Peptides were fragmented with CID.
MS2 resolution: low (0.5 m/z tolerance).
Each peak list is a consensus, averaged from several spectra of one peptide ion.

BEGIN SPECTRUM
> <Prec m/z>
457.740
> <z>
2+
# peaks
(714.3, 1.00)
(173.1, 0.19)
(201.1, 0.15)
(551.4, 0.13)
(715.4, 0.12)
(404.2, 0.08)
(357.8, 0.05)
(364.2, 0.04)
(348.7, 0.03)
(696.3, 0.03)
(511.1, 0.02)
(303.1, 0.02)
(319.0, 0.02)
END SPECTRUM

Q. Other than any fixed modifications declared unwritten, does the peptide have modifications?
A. Negative.

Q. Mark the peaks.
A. 714.3 y6, 173.1 a2, 201.1 b2, 551.4 y5, 715.4 y6 isotope, 404.2 y4, 357.8 y6++, 364.2 b3, 348.7 y6-H2O++, 696.3 y6-H2O, 511.1 b4, 303.1 y3

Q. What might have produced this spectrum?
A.
1. TVYFTAGR 99%

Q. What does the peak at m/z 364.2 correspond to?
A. The peak at m/z 364.2 comes from b3, that is, the first 3 residues (TVY), charge 1+.